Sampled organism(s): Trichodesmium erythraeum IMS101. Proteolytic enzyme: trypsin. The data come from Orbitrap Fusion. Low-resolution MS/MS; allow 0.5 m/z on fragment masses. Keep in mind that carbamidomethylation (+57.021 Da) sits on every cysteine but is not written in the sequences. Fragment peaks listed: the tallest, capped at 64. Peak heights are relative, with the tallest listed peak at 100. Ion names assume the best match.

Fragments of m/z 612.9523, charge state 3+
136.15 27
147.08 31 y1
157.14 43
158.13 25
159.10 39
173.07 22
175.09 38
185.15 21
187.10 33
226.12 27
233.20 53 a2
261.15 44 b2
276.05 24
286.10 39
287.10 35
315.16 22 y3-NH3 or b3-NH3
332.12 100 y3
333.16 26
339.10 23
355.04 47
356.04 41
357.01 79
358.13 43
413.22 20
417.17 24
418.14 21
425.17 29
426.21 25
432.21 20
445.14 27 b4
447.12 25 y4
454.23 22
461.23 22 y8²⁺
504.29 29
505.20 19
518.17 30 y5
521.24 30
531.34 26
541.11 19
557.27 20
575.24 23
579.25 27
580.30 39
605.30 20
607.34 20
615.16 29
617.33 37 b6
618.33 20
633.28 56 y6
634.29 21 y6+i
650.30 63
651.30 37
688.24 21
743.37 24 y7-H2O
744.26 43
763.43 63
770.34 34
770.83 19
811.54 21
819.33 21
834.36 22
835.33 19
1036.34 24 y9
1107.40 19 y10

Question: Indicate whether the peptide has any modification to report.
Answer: No, none to report.

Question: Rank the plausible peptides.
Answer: IFAIGDLADCQDADGQK (firm, 99%)

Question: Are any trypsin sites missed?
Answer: None were missed.

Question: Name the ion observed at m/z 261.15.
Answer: m/z 261.15 is assigned as b2, that is, the first 2 residues (IF), charge 1+.

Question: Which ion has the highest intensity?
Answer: The peak at m/z 332.12 is assigned to y3, which represents the last 3 residues (GQK), charge 1+.

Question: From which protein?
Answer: demethylphylloquinone reductase (Tery_3661, Q10YF1), residues 284 to 300.